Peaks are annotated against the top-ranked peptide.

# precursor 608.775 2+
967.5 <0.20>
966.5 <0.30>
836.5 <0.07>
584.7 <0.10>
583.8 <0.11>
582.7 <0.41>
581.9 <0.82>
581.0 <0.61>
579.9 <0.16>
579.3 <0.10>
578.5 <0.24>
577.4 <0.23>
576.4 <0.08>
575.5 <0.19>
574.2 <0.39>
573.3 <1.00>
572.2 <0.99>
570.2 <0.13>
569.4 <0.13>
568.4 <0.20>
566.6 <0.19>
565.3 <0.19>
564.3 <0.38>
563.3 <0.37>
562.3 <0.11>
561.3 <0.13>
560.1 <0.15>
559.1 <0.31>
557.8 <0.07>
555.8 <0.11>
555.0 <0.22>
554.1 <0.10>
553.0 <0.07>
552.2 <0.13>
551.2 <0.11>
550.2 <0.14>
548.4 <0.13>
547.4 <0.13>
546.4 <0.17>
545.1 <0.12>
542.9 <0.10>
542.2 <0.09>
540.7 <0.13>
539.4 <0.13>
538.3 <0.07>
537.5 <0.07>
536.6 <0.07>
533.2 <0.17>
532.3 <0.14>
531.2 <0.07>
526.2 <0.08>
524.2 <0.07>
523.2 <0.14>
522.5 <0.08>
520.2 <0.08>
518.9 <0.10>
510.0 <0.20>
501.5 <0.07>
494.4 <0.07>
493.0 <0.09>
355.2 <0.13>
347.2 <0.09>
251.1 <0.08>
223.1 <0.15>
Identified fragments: y(7) 966.5, b(2) +HI 251.1, b(4) +NE 494.4, b(6) +VY(+79.97) 836.5, y(8)-H2O++ 531.2, b(3)-H2O 347.2, a(2) 223.1, y(7) M+1 967.5
Interpretation: HINEVY(+79.97)YAK
Est. probability: 60%
Lower-ranked matches: HINEVYY(+79.97)AK (30%)
Measured neutral mass: 1215.535 Da

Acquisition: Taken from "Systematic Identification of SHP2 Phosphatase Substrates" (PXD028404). The analysed material came from Homo sapiens. Recorded for this sample: strain: HEK293 SHP2 knockout; material: cells; genotype: SHP2 C459S/D425A substrate-trapping mutant; treatment: EGF; extract: global, PT66 phosphotyrosine antibody and PolyMAC enrichment. Protein cleavage by trypsin. MS2 spectra: CID, acquired on LTQ Orbitrap Velos. Fragments were measured at unit resolution, so match them within 0.5 m/z.